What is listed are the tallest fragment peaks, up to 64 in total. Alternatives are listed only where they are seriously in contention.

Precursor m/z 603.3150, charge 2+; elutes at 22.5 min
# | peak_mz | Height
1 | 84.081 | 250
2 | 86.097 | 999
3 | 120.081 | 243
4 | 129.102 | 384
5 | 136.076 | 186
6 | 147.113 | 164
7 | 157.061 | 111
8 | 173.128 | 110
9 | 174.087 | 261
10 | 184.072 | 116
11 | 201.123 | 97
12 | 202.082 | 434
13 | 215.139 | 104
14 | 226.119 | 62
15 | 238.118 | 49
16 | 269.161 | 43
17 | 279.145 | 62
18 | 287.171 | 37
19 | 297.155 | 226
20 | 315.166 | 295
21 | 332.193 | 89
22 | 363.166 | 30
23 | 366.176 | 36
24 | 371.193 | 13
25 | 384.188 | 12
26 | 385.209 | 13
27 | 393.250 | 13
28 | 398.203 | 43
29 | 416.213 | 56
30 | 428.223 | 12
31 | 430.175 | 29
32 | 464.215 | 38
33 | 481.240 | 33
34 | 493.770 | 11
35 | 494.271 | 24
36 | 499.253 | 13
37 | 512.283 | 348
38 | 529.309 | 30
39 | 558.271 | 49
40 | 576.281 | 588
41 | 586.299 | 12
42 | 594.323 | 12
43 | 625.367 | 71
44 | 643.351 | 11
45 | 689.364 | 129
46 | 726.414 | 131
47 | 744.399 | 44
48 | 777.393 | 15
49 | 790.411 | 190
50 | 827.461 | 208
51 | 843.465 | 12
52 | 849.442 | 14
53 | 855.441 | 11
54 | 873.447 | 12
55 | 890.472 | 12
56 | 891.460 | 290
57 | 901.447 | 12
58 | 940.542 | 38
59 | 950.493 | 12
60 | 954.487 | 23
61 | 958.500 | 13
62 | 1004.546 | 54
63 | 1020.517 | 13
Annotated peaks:
y1	147.113
y4	332.193
y6	576.281
y7	689.364
y8	790.411
y9	891.460
y10	1004.546
b2	202.082
b3	315.166
b4	416.213
y1-H2O	129.102
y2-NH3	201.123
y6-CH4SO	512.283
y7-CH4SO	625.367
y8-CH4SO	726.414
y9-CH4SO	827.461
y9-H2O	873.447
y10-CH4SO	940.542
y10-H2O 2+	493.770
b2-H2O	184.072
b3-H2O	297.155
b4-H2O	398.203
b5-H2O	499.253
a2	174.087
a3	287.171
internal LT	215.139
internal PM(+15.99)GGA	430.175
imm K-NH3	84.081
imm L/I	86.097
Leading candidate: NSLTTLPM(+15.99)GGAK (0.99)
PTMs: oxidation on M8
Theoretical neutral mass: 1204.6122 Da
Error: +2.7 ppm
Intensity explained: 80%
Cleavages seen: 7 of 11
Precursor neutral mass: 1204.615 Da
Residues whose order the peaks leave open: N1-S2, P7-M8, G9-A11

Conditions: Protein cleavage by trypsin. These spectra were measured on Q Exactive HF.